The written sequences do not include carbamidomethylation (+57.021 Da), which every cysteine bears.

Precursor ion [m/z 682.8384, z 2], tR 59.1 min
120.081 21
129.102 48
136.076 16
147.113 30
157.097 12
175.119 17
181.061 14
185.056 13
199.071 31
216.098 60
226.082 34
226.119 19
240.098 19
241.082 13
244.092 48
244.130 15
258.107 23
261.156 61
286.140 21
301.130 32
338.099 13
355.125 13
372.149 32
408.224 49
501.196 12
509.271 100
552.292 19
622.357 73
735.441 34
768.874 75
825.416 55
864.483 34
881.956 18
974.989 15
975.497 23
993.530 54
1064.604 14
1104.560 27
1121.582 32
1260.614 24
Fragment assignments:
Imm-F: 120.081
y1-H2O: 129.102
y1: 147.113
a2: 216.098
b2-H2O: 226.082
internal EQ-H2O: 240.098
b2: 244.092
y2-NH3: 244.130
internal EQ: 258.107
y2: 261.156
b3-NH3: 355.125
b3: 372.149
y3: 408.224
b4: 501.196
y4: 509.271
y9-H2O²⁺: 552.292
y5: 622.357
y6: 735.441
y7: 864.483
y8: 993.530
y9-NH3: 1104.560
y9: 1121.582
Rank 1: NEQEEILTFNK
Probability correct: 0.99
Lower-ranked matches: nothing close
Mods: none
Theoretical neutral mass: 1363.6620 Da
Precursor error: +0.2 ppm
Explained intensity: 66%
Bonds covered: 9 of 10
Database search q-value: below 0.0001

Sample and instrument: Sample origin: Solanum lycopersicum. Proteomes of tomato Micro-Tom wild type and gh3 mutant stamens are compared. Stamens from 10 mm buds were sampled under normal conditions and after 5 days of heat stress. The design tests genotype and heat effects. Conditions of this sample: strain: Micro-Tom; material: stamens from 10 mm floral buds. Protease for the digest: trypsin. The instrument used was Q Exactive.